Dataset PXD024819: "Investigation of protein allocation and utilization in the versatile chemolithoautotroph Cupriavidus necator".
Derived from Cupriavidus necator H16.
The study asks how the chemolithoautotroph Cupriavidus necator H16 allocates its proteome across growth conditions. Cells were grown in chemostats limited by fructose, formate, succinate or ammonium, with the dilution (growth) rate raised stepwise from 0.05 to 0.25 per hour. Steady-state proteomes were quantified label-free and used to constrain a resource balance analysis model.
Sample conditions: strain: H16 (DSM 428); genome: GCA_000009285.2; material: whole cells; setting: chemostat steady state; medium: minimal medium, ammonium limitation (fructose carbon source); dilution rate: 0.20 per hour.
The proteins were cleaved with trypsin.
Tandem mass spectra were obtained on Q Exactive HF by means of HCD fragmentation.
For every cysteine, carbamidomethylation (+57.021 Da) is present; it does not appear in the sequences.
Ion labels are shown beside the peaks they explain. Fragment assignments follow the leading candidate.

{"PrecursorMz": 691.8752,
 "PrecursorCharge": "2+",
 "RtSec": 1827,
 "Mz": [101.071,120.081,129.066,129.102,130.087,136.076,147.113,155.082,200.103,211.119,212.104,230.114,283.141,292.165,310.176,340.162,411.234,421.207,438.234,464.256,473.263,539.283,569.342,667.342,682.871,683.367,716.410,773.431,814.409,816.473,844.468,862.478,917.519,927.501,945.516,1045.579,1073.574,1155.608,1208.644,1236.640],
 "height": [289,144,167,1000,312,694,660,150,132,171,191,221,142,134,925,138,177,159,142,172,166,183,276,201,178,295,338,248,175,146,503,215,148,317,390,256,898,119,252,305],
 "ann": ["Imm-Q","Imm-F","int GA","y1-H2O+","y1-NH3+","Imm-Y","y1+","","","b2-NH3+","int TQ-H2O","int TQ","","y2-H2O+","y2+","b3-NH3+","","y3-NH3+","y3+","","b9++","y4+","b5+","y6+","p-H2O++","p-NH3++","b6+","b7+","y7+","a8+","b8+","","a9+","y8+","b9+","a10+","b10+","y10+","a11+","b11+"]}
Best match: AREVLFGATQYK
Estimated confidence: high
Runners-up: none
Calculated mass: 1381.7354 Da | Mass error: +0.3 ppm | Cleavages seen: 9 of 11 | Protein match: Glutathione S-transferase (H16_A1090, Q0KCP0) | Organism: Cupriavidus necator